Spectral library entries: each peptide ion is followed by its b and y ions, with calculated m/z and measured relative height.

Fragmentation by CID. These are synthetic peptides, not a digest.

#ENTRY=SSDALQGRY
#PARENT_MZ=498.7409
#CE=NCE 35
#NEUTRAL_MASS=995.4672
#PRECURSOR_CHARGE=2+
质荷比,相对强度,归属
523.262,100,y4
395.204,87,y3
474.219,55,b5
636.346,55,y5
602.278,30,b6
815.401,29,b8
361.135,27,b4
822.410,25,y7
707.383,20,y6
408.204,20,b8++
290.098,17,b3
411.709,14,y7++
182.081,13,y1
175.071,7,b2
455.225,5,y8++
338.182,5,y2
318.677,2,y5++
659.299,2,b7
262.135,1,y4++
354.195,1,y6++
909.442,1,y8

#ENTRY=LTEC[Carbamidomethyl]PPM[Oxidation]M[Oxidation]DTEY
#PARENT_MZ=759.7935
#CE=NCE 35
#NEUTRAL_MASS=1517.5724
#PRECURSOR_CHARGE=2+
质荷比,相对强度,归属
1015.375,100,y8
504.212,62,b4
1337.506,19,b11
1208.463,18,b10
674.234,18,y5
992.389,16,b8
845.353,13,b7
1175.405,11,y9
311.124,8,y2
527.198,7,y4
412.171,6,y3
1107.416,6,b9
918.322,4,y7
698.318,3,b6
601.265,3,b5
344.182,2,b3
1304.448,2,y10
821.269,1,y6

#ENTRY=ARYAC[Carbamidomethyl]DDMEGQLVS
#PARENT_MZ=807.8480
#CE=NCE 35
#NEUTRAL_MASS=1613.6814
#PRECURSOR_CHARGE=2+
质荷比,相对强度,归属
755.327,100,b13++
705.792,35,b12++
649.250,6,b11++
1297.494,6,b11
1112.414,6,b9
737.304,6,b6
983.371,3,b8
1410.578,3,b12
632.325,2,y6
852.331,2,b7
622.277,2,b5
763.365,1,y7
462.246,1,b4
1169.435,1,b10
318.202,1,y3
391.209,1,b3
556.710,1,b9++
772.329,1,y13++
1153.450,1,y10
492.189,1,b8++
503.282,1,y5
1387.550,1,y12
585.221,1,b10++
1224.487,1,y11
993.419,1,y9
446.261,1,y4
878.392,1,y8
228.146,1,b2
426.669,1,b7++

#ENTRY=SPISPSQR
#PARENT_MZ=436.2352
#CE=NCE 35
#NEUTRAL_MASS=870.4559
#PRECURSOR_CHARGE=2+
质荷比,相对强度,归属
574.294,100,y5
487.262,75,y4
392.719,30,y7++
687.378,30,y6
385.208,29,b4
298.176,24,b3
244.135,15,y4++
344.193,12,y6++
185.092,11,b2
390.210,4,y3
175.119,4,y1
482.261,2,b5
697.352,2,b7
303.178,1,y2
784.431,1,y7
287.651,1,y5++
569.293,1,b6